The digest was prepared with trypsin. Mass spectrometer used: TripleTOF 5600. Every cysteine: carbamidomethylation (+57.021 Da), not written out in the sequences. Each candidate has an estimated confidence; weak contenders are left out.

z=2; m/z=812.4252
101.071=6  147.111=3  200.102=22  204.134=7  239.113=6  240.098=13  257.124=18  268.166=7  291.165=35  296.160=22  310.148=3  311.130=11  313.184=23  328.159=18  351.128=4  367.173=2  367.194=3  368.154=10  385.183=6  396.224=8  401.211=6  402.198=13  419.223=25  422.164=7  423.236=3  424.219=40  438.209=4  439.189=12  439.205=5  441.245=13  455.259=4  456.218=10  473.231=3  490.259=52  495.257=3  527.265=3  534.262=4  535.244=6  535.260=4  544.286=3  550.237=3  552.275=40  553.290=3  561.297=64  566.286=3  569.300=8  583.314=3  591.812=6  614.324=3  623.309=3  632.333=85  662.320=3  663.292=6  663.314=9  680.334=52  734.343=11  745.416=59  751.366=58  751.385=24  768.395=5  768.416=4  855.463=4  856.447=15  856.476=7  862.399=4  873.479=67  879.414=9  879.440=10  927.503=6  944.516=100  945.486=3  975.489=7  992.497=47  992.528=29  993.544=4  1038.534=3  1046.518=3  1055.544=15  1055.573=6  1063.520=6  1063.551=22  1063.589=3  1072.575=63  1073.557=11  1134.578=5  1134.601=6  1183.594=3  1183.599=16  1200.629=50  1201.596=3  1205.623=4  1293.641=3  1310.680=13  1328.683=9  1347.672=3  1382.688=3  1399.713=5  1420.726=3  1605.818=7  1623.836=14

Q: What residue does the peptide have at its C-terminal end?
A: Lysine, symbol K.

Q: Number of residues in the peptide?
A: The peptide is 16 residues long.

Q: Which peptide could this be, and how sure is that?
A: {"[-17.0265]-QLAQQQAQLAAAQSGK": 0.99}

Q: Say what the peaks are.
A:
y(10)	944.516
y(7)	632.333
y(9)	873.479
y(6)	561.297
y(11)	1072.575
y(8)	745.416
b(7)	751.366
y(5)	490.259
b(6)	680.334
y(12)	1200.629
b(5)	552.275
b(4)	424.219
y(3)	291.165
b(9)	992.528
y(4)	419.223
int. LAQ	313.184
b(3)	296.160
b(10)	1063.551
int. AQ	200.102
int. AQQ	328.159
int. QQ	257.124
y(12)-17	1183.599
y(11)-17	1055.544
y(9)-17	856.447
p	1623.836
int. LAQQ	441.245
y(13)-18	1310.680
y(4)-17	402.198
b(7)-17	734.343
b(8)	879.440
int. AQQQ	456.218
b(6)-17	663.314
y(13)	1328.683
a(4)	396.224
a(3)	268.166
y(2)	204.134
b(9)-17	975.489
b(5)-17	535.244
y(4)-18	401.211
imm(Q)	101.071
int. QQQ	385.183
y(10)-17	927.503
b(11)	1134.601
y(12)-18^2	591.812
y(14)	1399.713
b(8)-17	862.399
b(5)-18	534.262
y(9)-18	855.463
b(12)	1205.623
b(10)-17	1046.518
y(7)-18	614.324
b(6)-18	662.320
y(5)-17	473.231
y(1)	147.111
y(14)-17	1382.688
b(14)	1420.726

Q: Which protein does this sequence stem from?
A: FlxA-like protein (YA0595_19035, A0AAW4E3L7), residues 88 to 103.

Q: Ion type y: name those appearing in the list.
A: y1, y2, y3, y4, y5, y6, y7, y8, y9, y10, y11, y12, y13 and y14.

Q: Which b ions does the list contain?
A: b3, b4, b5, b6, b7, b8, b9, b10, b11, b12 and b14.